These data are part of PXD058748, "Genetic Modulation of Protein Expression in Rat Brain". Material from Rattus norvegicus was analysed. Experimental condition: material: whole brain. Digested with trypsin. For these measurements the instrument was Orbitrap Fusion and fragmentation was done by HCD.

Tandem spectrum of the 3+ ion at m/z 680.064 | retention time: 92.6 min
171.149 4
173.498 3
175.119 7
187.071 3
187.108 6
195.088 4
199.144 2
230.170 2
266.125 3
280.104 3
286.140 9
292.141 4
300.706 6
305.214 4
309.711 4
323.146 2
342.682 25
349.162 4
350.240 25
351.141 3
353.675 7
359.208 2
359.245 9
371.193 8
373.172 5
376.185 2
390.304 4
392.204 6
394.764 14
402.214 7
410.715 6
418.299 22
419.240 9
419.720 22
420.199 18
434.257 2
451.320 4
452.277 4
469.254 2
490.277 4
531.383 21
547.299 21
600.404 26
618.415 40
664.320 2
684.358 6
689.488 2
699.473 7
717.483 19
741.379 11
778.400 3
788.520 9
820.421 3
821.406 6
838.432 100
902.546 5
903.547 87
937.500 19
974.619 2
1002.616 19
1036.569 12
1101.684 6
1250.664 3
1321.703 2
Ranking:
1. [TMTpro]-ILSVADVVVPGHGAPFR	confident
Modified residues: a TMTpro tag on the N-terminus; Bond coverage: 15 of 16; Protein's organism: Rattus norvegicus; Order not fixed by the main ion series: P15-F16
Peak assignments:
y8 838.43
b6 903.55
b3 618.42
b3-H2O 600.40
y6++ 342.68
b1 418.30
y8++ 419.72
y5 547.30
b2 531.38
y9 937.50
b4 717.48
b7 1002.62
internal PGHGA 420.20
y10 1036.57
y7 741.38
internal VAD 286.14
y3 419.24
b5 788.52
y7++ 371.19
y1 175.12
y3-NH3 402.21
b4-H2O 699.47
internal SV 187.11
y6 684.36
b8 1101.68
y8-NH3 821.41
internal SVAD 373.17
a1 390.30
internal GH 195.09
internal PGH 292.14
intact tag 305.21
y4 490.28
internal PGHG 349.16
internal VV-CO 171.15
internal AD 187.07
y12 1250.66
internal HGA 266.13
a4 689.49
y9++ 469.25
a7 974.62
internal VV 199.14
internal GHGA 323.15
y13 1321.70